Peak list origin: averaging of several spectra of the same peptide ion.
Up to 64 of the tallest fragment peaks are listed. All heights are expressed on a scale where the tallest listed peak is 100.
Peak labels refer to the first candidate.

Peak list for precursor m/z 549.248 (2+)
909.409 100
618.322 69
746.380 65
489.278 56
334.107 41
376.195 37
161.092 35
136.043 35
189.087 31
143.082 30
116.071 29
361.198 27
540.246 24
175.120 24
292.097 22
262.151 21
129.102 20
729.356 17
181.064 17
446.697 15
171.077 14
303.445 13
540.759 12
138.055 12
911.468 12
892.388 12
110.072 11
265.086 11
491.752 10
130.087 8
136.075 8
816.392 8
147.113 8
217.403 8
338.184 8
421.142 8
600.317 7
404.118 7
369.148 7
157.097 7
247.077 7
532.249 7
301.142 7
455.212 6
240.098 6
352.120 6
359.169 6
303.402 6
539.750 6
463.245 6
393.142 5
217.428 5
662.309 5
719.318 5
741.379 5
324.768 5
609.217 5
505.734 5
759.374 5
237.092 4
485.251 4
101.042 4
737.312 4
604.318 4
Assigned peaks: 175.120: y1 +R | 262.151: y2 +S | 376.195: y3 +N | 489.278: y4 +L | 618.322: y5 +E | 746.380: y6 +Q | 909.409: y7 +M[Dioxidation] | 455.212: y7++ | 505.734: y8++ +T | 189.087: b2 +ST | 352.120: b3 +M[Dioxidation] | 609.217: b5 +QE | 359.169: y3-NH3 | 600.317: y5-H2O | 729.356: y6-NH3 | 892.388: y7-NH3 | 446.697: y7-NH3++ | 171.077: b2-H2O | 334.107: b3-H2O | 161.092: a2 | 540.246: prec-H2O++ | 237.092: internal TM[Dioxidation]-CO | 247.077: internal TM[Dioxidation]-H2O | 265.086: internal TM[Dioxidation] | 292.097: internal M[Dioxidation]Q | 393.142: internal TM[Dioxidation]Q | 421.142: internal M[Dioxidation]QE
Candidate: STM[Dioxidation]QELNSR (0.99)
Modifications: dioxidation on M3; Elemental formula: C41H72N14O19S; Matched intensity: 63%

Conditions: Organism(s): Escherichia coli. Fragmented by HCD.